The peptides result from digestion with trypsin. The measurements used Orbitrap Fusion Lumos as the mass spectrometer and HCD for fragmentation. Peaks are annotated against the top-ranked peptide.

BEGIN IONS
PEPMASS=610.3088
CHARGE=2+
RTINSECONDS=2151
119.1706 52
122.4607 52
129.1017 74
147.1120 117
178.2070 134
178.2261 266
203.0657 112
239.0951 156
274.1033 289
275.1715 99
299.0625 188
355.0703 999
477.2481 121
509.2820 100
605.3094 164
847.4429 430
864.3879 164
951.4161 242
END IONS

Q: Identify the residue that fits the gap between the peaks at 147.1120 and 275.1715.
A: Taking the difference yields 128.0595, in agreement with glutamine (Q), residue mass 128.0586.

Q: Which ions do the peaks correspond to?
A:
847.4429 → y6
274.1033 → b3
605.3094 → y5
477.2481 → y4
147.1120 → y1
203.0657 → b2
509.2820 → y8++
275.1715 → y2
129.1017 → y1-H2O

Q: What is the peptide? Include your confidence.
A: SDAVK(+114.04)QAMQK (0.99)

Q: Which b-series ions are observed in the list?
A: b2 and b3.

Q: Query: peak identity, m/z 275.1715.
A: m/z 275.1715: y2, the last 2 residues (QK), charge 1+.